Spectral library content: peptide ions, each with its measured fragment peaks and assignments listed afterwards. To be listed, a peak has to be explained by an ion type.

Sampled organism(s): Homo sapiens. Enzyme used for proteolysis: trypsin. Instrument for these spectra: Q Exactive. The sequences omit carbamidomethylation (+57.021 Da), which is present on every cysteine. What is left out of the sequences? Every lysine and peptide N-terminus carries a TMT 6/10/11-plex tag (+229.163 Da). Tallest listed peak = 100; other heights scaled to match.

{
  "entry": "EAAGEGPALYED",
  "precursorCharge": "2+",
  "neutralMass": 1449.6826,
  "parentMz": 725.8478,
  "mz": [134.045, 136.076, 141.102, 155.081, 169.097, 187.071, 226.118, 230.170, 244.092, 245.076, 249.159, 263.086, 265.118, 277.154, 293.112, 331.217, 359.212, 402.255, 430.249, 473.292, 501.286, 558.308, 659.355, 687.349, 716.378, 744.371, 841.424, 884.465, 894.451, 912.460, 997.549, 1025.545],
  "h": [12, 57, 3, 5, 6, 5, 4, 16, 2, 22, 6, 2, 17, 2, 9, 7, 15, 4, 18, 3, 23, 22, 13, 33, 2, 100, 12, 25, 2, 37, 5, 5],
  "label": ["y1", "Y immonium", "internal PA-CO", "internal GP", "internal PA", "internal GE", "internal GPA", "cleaved tag", "internal GEG", "y2-H2O", "internal LY-CO", "y2", "internal YE-CO", "internal LY", "internal YE", "a1", "b1", "a2", "b2", "a3", "b3", "b4", "a5", "b5", "a6", "b6", "b7", "a8", "b8-H2O", "b8", "a9", "b9"]
}
Est. probability: 99%

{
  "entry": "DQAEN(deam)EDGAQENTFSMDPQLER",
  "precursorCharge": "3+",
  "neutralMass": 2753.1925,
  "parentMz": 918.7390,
  "mz": [120.080, 158.092, 175.118, 213.086, 216.097, 217.081, 226.118, 227.065, 230.170, 244.092, 245.076, 258.107, 304.160, 334.107, 339.202, 345.196, 445.260, 473.255, 516.296, 544.291, 625.330, 642.354, 645.340, 673.332, 757.384, 770.346, 788.358, 888.422, 975.453, 1032.426, 1089.450, 1122.522, 1132.489, 1160.493],
  "h": [11, 6, 29, 4, 6, 3, 17, 3, 11, 3, 5, 15, 3, 2, 5, 11, 4, 14, 5, 17, 6, 100, 7, 29, 4, 3, 22, 5, 10, 11, 8, 5, 6, 8],
  "label": ["F immonium", "y1-NH3", "y1", "internal DP", "internal NT", "internal EN(deam)-CO", "internal PQ", "internal EN(deam)-H2O", "cleaved tag", "internal EN", "internal EN(deam)", "internal QE", "y2", "internal SMD", "internal PQL", "b1", "a2", "b2", "a3", "b3", "y5-NH3", "y5", "a4", "b4", "y6", "b5-H2O", "b5", "y7", "y8", "b7", "b8", "y9", "a9", "b9"]
}
Est. probability: 99%

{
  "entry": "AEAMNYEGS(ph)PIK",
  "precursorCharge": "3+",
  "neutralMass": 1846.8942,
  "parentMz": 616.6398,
  "mz": [136.075, 183.149, 211.143, 230.169, 273.211, 293.710, 301.207, 328.219, 356.730, 376.274, 402.254, 430.249, 473.291, 489.358, 501.285, 586.410, 604.330, 632.325, 655.431, 712.452, 718.374, 746.368, 881.436, 909.430],
  "h": [78, 13, 5, 77, 12, 9, 11, 6, 18, 100, 9, 38, 16, 42, 73, 26, 11, 48, 5, 28, 17, 81, 7, 8],
  "label": ["Y immonium", "internal PI-CO", "internal PI", "cleaved tag", "a1", "y3²⁺", "b1", "y4-H3PO4²⁺", "y5-H3PO4²⁺", "y1", "a2", "b2", "a3", "y2", "b3", "y3", "a4", "b4", "y4-H3PO4", "y5-H3PO4", "a5", "b5", "a6", "b6"]
}
Est. probability: 99%

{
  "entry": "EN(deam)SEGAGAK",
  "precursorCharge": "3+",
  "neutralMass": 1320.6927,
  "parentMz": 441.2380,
  "mz": [224.159, 230.170, 331.217, 359.212, 376.275, 446.245, 447.312, 456.229, 474.239, 504.333, 533.275, 543.260, 561.271, 575.372, 632.390, 662.318, 672.305, 690.313, 719.339, 729.323, 747.334, 790.377, 818.372, 875.395],
  "h": [4, 63, 16, 29, 100, 3, 29, 3, 84, 66, 5, 33, 34, 5, 5, 14, 3, 16, 7, 5, 43, 4, 3, 3],
  "label": ["y2²⁺", "cleaved tag", "a1", "b1", "y1", "a2", "y2", "b2-H2O", "b2", "y3", "a3", "b3-H2O", "b3", "y4", "y5", "a4", "b4-H2O", "b4", "a5", "b5-H2O", "b5", "a6", "b6", "b7"]
}
Est. probability: 99%